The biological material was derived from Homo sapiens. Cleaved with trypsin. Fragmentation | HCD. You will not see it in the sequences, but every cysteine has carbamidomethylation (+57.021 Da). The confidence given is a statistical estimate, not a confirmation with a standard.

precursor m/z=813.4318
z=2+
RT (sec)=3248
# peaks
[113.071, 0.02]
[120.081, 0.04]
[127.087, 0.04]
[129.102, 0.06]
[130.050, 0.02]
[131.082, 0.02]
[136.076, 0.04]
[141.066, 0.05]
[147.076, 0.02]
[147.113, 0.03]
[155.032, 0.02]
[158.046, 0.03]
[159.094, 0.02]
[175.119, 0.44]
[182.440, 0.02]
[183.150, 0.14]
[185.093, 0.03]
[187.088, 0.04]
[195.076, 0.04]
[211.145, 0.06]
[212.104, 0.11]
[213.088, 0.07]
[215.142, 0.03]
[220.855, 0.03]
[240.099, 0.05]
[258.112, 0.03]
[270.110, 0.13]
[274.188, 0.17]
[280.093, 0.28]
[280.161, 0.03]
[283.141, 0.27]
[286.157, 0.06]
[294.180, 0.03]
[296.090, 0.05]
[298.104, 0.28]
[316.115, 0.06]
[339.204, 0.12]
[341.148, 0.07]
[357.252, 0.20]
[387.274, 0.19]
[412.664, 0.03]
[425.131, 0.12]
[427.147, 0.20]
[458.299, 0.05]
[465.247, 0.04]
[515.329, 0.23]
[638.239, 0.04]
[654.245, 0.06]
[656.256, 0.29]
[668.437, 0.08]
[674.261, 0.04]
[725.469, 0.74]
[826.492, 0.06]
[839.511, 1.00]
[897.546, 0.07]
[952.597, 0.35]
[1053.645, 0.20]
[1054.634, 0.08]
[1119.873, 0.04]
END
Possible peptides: {"[Acetyl]-DGTEQTINPIQIVR": "high, 99%"}
Chemical formula: C69H116N20O25 | Calculated mass: 1624.8420 Da | Precursor error: +4.3 ppm | Explained intensity: 66% | Bonds covered: 10 of 13 | Protein match: Probable inactive serine protease 37 (PRSS37, A4D1T9) | Location: 74-87 | Protein's organism: Homo sapiens | Neutral mass: 1624.849 Da
Peak assignments:
130.050: a1
158.046: b1
175.119: y1
183.150: int. PI-CO
211.145: int. PI
212.104: int. NP
240.099: int. EQ-H2O
258.112: int. EQ
274.188: y2
298.104: b3-H2O
316.115: b3
339.204: int. PIQ
387.274: y3
427.147: b4-H2O
515.329: y4
656.256: b6-H2O
674.261: b6
725.469: y6
839.511: y7
952.597: y8
1053.645: y9